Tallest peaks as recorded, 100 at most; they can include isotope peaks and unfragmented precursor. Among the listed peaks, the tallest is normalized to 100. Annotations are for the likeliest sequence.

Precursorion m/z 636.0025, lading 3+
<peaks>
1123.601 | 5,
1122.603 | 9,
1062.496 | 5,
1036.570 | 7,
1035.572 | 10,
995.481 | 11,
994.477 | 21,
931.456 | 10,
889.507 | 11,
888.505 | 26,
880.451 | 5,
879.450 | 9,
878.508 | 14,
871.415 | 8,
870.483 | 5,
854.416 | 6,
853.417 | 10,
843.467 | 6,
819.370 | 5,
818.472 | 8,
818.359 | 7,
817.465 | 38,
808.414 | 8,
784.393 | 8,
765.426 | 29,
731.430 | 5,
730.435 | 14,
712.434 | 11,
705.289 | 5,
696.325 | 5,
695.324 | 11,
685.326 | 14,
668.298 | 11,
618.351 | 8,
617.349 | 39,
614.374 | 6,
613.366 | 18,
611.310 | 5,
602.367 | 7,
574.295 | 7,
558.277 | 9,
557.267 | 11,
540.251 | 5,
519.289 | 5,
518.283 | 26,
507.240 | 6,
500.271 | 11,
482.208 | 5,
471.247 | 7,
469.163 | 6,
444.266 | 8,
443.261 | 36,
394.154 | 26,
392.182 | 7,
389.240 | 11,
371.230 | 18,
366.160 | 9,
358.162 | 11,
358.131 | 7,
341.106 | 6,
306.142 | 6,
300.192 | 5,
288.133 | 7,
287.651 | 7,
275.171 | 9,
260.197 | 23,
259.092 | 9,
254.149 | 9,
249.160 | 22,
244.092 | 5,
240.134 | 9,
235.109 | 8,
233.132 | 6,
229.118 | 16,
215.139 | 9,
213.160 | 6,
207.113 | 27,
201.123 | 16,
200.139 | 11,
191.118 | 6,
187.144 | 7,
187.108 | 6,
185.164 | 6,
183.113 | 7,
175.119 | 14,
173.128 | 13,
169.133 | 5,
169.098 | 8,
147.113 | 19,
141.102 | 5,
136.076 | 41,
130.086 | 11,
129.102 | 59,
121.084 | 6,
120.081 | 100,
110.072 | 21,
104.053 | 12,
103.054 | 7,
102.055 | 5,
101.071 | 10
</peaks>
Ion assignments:
- y1 +K, 147.113
- y2 +L, 260.197
- y3 +E, 389.240
- y4 +E, 518.283
- y5 +V, 617.349
- y6 +L, 730.435
- y7 +S, 817.465
- y8 +A, 888.505
- y9 +F, 1035.572
- y10 +S, 1122.603
- b2 +AK, 200.139
- b5 +QND, 557.267
- b6 +Q, 685.326
- b7 +V, 784.393
- y1-H2O, 129.102
- y1-NH3, 130.086
- y3-H2O, 371.230
- y4-H2O, 500.271
- b2-NH3, 183.113
- b6-NH3, 668.298
- b8-H2O, 853.417
- internal SFA-H2O, 288.133
- internal SLV, 300.192
- internal SFA, 306.142
- internal VEE, 358.162
- internal LVEE, 471.247
- Q immonium, 101.071
- E immonium, 102.055
- F immonium, 120.081
- F immonium isotope, 121.084
- y4 isotope, 519.289
- y5 isotope, 618.351
- y7 isotope, 818.472
- b8-H2O isotope, 854.416
- y8 isotope, 889.507
- y9 isotope, 1036.570
- y10 isotope, 1123.601
Possible identities: {"AKQNDQVSFASLVEELK": "near certain"}
Elemental formula: C83H136N22O29
Monoisotopic mass: 1904.9844 Da
Precursor error: +0.7 ppm
Intensity explained: 47%
Bond coverage: 13 of 16
From protein: Kinectin (KTN1, Q86UP2)
Measured neutral mass: 1904.986 Da
Order taken from the database: A1-K2, Q3-D5

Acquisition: Organism of origin: Homo sapiens. Experimental condition: strain: primary human umbilical vein endothelial cells (HUVEC); material: cells; extract: nuclear protein fraction; treatment: untreated control; method: Q Exactive, data-dependent label-free. Digest: trypsin. The fragmentation method was HCD.